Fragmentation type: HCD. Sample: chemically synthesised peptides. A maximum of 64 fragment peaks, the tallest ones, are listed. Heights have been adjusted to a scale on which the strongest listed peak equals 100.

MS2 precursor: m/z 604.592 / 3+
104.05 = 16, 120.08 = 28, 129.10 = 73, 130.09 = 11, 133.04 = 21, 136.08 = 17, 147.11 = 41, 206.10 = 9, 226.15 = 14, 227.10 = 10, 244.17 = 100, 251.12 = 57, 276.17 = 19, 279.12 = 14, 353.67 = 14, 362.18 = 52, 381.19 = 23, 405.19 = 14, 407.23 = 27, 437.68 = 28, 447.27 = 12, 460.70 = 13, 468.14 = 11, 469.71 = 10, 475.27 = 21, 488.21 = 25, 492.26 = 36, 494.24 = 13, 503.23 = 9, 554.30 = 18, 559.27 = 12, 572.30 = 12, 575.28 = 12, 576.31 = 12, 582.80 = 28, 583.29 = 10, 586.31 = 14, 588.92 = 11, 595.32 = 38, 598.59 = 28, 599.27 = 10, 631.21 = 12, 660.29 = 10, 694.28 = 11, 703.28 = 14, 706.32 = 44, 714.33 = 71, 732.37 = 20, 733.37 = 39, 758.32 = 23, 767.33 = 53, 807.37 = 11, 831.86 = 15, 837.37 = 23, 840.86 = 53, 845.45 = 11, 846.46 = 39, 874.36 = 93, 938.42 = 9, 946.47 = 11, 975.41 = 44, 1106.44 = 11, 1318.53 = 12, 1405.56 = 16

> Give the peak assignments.
147.11 y1, 244.17 y2, 407.23 y3, 554.30 y4, 714.33 y5, 874.36 y6, 437.68 y6 2+, 975.41 y7, 488.21 y7 2+, 1106.44 y8, 1318.53 y10, 767.33 y12 2+, 840.86 y13 2+, 279.12 b2, 494.24 b4, 706.32 b6, 353.67 b6 2+, 837.37 b7, 938.42 b8, 469.71 b8 2+, 703.28 b11 2+, 129.10 y1-H2O, 130.09 y1-NH3, 226.15 y2-H2O, 758.32 y12-H2O 2+, 831.86 y13-H2O 2+, 460.70 b8-H2O 2+, 694.28 b11-H2O 2+, 251.12 a2, 598.59 precursor-H2O 3+, 276.17 internal FK, 468.14 internal C(cam)C(cam)F, 631.21 internal C(cam)C(cam)FY, 104.05 imm. M, 120.08 imm. F, 133.04 imm. C(cam), 136.08 imm. Y

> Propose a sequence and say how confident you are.
MFKSPDMTC(cam)C(cam)FYPK - 0.99

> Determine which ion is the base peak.
m/z 244.17 represents y2, namely the last 2 residues (PK), charge 1+.

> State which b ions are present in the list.
b2, b4, b6, b7, b8 and b11.